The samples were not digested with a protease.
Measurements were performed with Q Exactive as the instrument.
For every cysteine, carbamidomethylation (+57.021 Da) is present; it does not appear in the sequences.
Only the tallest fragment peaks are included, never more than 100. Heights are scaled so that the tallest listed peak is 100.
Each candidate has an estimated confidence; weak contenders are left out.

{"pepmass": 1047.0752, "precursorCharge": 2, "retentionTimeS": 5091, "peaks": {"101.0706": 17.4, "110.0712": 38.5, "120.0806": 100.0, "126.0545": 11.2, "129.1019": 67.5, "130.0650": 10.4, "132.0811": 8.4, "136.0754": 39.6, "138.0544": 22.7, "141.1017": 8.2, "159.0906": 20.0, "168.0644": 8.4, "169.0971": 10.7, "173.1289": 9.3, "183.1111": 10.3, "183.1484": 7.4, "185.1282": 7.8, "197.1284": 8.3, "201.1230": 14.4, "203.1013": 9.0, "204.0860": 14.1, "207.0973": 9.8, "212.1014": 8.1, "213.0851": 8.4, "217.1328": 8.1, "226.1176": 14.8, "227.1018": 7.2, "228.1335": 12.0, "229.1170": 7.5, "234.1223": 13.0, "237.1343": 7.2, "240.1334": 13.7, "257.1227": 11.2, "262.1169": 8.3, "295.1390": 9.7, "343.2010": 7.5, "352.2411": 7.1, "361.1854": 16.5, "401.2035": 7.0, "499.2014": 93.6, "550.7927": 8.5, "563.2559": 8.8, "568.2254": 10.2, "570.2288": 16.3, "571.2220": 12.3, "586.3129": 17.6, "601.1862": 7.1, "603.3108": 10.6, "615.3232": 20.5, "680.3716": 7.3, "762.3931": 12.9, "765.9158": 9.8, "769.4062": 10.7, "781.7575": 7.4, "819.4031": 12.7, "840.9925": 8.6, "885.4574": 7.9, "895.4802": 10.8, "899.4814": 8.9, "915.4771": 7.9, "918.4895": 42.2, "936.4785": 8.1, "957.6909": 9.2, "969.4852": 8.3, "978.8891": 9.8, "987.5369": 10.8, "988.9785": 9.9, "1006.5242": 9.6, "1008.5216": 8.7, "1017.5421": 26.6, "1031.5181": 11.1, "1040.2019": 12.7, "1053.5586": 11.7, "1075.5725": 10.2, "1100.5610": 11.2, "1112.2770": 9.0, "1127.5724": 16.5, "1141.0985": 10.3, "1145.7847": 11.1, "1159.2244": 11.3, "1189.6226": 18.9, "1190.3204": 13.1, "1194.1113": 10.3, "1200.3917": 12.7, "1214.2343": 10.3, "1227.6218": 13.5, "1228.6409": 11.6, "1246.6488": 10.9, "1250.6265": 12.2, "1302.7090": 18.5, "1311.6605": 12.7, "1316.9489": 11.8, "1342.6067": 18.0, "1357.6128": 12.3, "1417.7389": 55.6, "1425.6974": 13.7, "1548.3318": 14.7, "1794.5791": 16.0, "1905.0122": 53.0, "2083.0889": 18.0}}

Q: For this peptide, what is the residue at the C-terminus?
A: A, alanine.

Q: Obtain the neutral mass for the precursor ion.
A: Multiplying (m/z − 1.00728) by 2 gives a neutral mass of 2092.136 Da.

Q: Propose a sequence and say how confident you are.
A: KQQMVFGVVTAIDLLNFVA
Posterior probability: 99%

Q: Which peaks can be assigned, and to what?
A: 120.0806 is imm. F, 1417.7389 is b13, 1905.0122 is b17, 918.4895 is b8, 1017.5421 is b9, 615.3232 is b5, 1189.6226 is b11, 1302.7090 is b12, 586.3129 is b11-H2O++, 101.0706 is imm. Q, 361.1854 is int NFV, 240.1334 is b2-NH3, 762.3931 is b6, 819.4031 is b7, 1100.5610 is b10-H2O, 765.9158 is b14++, 550.7927 is b10-H2O++

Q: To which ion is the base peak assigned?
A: The ion imm. F accounts for m/z 120.0806: the immonium ion of phenylalanine.